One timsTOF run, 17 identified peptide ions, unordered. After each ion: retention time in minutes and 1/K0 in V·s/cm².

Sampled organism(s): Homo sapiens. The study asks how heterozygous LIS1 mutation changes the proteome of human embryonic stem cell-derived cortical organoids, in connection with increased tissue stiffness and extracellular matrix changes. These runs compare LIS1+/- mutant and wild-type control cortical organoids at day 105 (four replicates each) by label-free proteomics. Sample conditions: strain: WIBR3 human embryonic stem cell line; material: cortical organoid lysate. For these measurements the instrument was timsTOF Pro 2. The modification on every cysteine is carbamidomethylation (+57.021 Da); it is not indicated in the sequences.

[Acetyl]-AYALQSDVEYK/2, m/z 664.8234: 25.9 min, 1/K0 0.947
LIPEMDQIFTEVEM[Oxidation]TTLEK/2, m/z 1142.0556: 96.5 min, 1/K0 1.195
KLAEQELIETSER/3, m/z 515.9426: 31.1 min, 1/K0 0.787
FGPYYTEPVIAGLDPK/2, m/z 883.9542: 65.9 min, 1/K0 1.054
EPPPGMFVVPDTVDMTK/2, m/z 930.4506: 66.6 min, 1/K0 1.087
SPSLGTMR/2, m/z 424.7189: 16.2 min, 1/K0 0.745
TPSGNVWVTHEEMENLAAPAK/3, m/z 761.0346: 50.8 min, 1/K0 0.887
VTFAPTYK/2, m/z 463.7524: 28.3 min, 1/K0 0.787
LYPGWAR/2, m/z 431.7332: 29.0 min, 1/K0 0.733
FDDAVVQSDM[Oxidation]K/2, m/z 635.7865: 23.7 min, 1/K0 0.888
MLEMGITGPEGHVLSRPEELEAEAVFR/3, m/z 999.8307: 76.8 min, 1/K0 1.031
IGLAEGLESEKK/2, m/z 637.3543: 26.4 min, 1/K0 0.943
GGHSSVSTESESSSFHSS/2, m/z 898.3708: 10.7 min, 1/K0 1.028
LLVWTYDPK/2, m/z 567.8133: 55.3 min, 1/K0 0.873
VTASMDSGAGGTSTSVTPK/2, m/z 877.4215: 41.3 min, 1/K0 1.072
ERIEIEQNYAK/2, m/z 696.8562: 22.5 min, 1/K0 0.941
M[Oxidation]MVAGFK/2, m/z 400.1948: 19.9 min, 1/K0 0.708